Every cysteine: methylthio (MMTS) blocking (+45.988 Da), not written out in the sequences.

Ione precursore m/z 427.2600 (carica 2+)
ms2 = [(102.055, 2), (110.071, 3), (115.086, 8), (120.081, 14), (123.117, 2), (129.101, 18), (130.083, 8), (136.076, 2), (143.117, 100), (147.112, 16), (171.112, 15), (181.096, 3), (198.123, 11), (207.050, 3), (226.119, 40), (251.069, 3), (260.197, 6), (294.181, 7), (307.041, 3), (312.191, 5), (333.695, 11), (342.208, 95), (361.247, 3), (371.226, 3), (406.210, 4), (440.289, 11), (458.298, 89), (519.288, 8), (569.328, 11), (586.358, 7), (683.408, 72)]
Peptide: GIPQPTIK (confidence 99%)
Monoisotopic mass: 852.5069 Da
Bond coverage: 6 of 7
Protein's organism: Homo sapiens
Measured neutral mass: 852.505 Da
Cleavage: one end was not made by the enzyme
Stretches of unproven order: G1-I2
Fragment matches:
129.101,y1-H2O
143.117,a2
147.112,y1
171.112,b2
198.123,int. PQ-CO
226.119,int. PQ
260.197,y2
294.181,int. PTI-H2O
312.191,int. PTI
333.695,y6-NH3(2+)
342.208,y6(2+)
361.247,y3
440.289,y4-H2O
458.298,y4
569.328,y5-NH3
586.358,y5
683.408,y6

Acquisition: The sample was obtained from Homo sapiens. Conditions of this sample: material: amniotic fluid. The peptides result from digestion with trypsin. Measured on Orbitrap Exploris 480.